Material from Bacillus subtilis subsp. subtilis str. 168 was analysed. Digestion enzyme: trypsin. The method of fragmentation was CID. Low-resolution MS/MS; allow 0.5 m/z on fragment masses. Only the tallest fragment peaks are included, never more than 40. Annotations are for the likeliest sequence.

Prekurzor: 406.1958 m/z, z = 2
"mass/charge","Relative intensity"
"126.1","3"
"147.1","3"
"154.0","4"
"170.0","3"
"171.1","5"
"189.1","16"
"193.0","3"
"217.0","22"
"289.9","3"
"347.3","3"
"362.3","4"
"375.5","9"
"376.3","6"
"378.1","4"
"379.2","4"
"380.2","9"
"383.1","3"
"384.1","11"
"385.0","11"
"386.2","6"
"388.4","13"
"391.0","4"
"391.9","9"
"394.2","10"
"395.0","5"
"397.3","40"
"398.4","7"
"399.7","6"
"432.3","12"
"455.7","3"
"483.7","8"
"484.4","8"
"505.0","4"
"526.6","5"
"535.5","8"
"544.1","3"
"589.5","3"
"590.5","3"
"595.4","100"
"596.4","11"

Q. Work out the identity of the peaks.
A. [(147.1, "y(1)"), (375.5, "y(3)"), (432.3, "y(4)"), (595.4, "y(5)"), (217.0, "b(2)"), (380.2, "b(3)"), (189.1, "a(2)"), (397.3, "precursor-H2O++"), (596.4, "y(5) M+1")]

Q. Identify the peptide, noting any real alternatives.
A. SEYGLDK [95%]

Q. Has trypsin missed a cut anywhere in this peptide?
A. Missed cleavages: none.